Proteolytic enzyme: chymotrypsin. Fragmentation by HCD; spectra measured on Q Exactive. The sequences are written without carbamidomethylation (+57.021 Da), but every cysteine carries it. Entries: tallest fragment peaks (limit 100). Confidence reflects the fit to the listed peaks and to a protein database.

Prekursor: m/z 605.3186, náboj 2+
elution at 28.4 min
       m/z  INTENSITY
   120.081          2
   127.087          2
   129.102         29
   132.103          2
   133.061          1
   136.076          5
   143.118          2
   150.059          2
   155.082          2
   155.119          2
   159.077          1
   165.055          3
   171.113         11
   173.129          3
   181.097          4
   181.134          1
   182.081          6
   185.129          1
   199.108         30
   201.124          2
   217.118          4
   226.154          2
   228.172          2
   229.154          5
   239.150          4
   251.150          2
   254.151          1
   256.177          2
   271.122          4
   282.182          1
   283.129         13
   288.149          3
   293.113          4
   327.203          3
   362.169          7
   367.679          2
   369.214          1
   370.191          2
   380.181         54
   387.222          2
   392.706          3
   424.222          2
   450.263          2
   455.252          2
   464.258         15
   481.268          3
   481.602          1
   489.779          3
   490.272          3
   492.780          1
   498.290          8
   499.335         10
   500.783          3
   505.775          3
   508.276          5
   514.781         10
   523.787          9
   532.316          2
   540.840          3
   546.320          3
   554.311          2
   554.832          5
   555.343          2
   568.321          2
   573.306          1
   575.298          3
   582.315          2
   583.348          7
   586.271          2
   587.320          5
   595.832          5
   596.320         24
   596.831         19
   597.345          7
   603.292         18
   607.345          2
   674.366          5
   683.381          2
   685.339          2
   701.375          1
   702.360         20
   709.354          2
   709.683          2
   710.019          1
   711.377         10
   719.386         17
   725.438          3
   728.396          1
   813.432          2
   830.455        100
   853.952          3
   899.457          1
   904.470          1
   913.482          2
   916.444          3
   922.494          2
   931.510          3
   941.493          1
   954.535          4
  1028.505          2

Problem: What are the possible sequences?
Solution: MRVSEVKPTY
How sure: 0.99
Runners-up: none in contention

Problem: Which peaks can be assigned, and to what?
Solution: 182.081 y1, 283.129 y2, 380.181 y3, 508.276 y4, 607.345 y5, 922.494 y8, 288.149 b2, 603.292 b5, 702.360 b6, 830.455 b7, 464.258 b8²⁺, 514.781 b9²⁺, 362.169 y3-H2O, 904.470 y8-H2O, 271.122 b2-NH3, 370.191 b3-NH3, 685.339 b6-NH3, 813.432 b7-NH3, 455.252 b8-H2O²⁺, 505.775 b9-H2O²⁺, 575.298 a5, 674.366 a6, 171.113 int. PT-CO, 181.097 int. PT-H2O, 199.108 int. PT, 226.154 int. KP, 228.172 int. VK, 256.177 int. RV, 327.203 int. KPT, 136.076 imm(Y)

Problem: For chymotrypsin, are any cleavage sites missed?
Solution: None were missed.

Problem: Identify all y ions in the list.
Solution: y1, y2, y3, y4, y5 and y8.

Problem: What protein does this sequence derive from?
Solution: Transcriptional activator protein Pur-alpha (PURA, Q00577), residues 244 to 253.